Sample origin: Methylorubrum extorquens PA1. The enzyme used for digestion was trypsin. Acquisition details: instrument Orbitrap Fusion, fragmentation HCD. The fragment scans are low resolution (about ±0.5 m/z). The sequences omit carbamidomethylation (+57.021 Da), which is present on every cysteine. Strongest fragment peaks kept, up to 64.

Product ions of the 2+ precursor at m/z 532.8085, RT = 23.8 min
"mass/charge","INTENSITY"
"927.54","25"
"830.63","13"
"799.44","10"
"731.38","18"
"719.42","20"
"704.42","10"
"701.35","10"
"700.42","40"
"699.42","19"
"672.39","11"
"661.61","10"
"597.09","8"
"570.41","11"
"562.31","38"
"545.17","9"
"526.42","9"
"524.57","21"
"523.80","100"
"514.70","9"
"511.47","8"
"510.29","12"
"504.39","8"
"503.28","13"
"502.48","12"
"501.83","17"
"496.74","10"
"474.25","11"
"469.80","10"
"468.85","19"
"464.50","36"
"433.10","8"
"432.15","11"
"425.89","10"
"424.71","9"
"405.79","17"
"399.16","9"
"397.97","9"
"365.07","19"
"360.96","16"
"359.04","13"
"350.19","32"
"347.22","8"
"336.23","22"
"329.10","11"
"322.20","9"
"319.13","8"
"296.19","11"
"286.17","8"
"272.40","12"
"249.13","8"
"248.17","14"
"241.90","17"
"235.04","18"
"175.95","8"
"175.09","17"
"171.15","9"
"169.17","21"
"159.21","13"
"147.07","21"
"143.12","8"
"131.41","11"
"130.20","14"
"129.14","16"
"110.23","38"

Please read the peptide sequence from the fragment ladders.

The precursor's neutral mass is 1063.602 Da, given m/z 532.8085 and charge 2+.

y ions in order from the C-terminus, measured from water plus a proton (19.018):
y1 147.07: +128.05 = K/Q
y2 248.17: +101.10 = T
y4 432.15: +183.98 = a gap that could be A + L/I, or P + S
y5 503.28: +71.13 = A
y7 731.38: +228.10 = a gap that could be D + L/I, or E + V, or M + P, or N + N
y9 927.54: +196.16 = a gap that could be P + V
From the last y ion to the intact peptide (MH+): 137.07 = H

For the b series, read from the N-terminus and start from a proton (1.007):
b2 235.04: +234.03 = a gap that could be A + Y, or F + S, or H + P, or M(+15.99) + S
b ion 562.31: +327.27 = a gap that this step does not resolve
b ion 704.42: +142.11 = maybe A + A
From the last b ion to the whole peptide (MH+ - H2O): 342.18 = a gap that could be R + W

Joining the ladders at b 235.04 and y 927.54: 96.96 = P
Joining the ladders at b 235.04 and y 731.38: 99.20 = V
Joining the ladders at b 704.42 and y 432.15: 70.95 = A
Joining the ladders at b 704.42 and y 248.17: 113.03 = L/I

Partial sequence: HPV[228.10]AALT(K/Q). Leu and Ile weigh the same, so both are written L.

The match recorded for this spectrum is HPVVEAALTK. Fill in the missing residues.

- VE: calculated 228.111, observed 228.10
Calculated mass 1063.603 Da; observed 1063.602 Da.

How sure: 99%
Annotated peaks: 147.07 is y1, 248.17 is y2, 432.15 is y4, 503.28 is y5, 731.38 is y7, 927.54 is y9, 464.50 is y9^2, 235.04 is b2, 562.31 is b5, 704.42 is b7, 799.44 is b8-H2O, 523.80 is prec-H2O^2